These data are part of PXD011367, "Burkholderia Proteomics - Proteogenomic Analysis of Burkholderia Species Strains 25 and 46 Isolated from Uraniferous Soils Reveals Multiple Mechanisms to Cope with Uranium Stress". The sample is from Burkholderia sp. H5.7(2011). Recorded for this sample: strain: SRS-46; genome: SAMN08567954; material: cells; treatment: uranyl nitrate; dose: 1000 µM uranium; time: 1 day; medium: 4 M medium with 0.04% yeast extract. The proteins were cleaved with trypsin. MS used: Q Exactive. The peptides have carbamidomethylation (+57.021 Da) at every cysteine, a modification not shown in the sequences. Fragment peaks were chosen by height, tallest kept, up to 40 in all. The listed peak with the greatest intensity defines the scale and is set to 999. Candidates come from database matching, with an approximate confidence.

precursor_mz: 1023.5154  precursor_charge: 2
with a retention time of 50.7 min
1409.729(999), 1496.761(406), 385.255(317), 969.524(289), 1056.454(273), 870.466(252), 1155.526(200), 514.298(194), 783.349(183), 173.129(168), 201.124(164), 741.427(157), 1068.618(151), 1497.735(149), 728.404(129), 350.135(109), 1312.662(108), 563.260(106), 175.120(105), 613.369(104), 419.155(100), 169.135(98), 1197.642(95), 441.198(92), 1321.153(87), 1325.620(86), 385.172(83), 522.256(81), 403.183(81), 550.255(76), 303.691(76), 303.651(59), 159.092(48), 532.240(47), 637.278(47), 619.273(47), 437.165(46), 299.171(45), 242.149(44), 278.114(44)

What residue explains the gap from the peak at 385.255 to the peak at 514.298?
With a residue mass of 129.043, glutamate (E) matches the gap of 129.043.

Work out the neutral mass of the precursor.
A neutral mass of 2045.016 Da follows from (m/z − 1.00728) × 2.

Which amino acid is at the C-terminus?
Arginine, symbol R.

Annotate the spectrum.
{"a2": 173.129, "y1": 175.120, "b2": 201.124, "internal SDF": 350.135, "b4-H2O": 385.172, "y3": 385.255, "b4": 403.183, "internal SDFS": 437.165, "internal PDEV": 441.198, "y4": 514.298, "a5": 522.256, "b5-H2O": 532.240, "b5": 550.255, "y5": 613.369, "b6-H2O": 619.273, "b6": 637.278, "y6": 741.427, "y7": 870.466, "y8": 969.524, "y9": 1068.618, "y10": 1197.642, "y11": 1312.662, "y12": 1409.729, "y13": 1496.761}

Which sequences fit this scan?
SLSDFSPDEVVEQVEPLR
Estimated probability: 90%

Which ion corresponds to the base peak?
m/z 1409.729 is y12: the last 12 residues (PDEVVEQVEPLR), charge 1+.

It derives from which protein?
Type VI secretion protein (tssB, A0A106FK53, Burkholderia cepacia), residues 104 to 121.

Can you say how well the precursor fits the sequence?
The calculated m/z is 1023.5049, so the error is +10.2 ppm.

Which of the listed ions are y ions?
y1, y3, y4, y5, y6, y7, y8, y9, y10, y11, y12 and y13.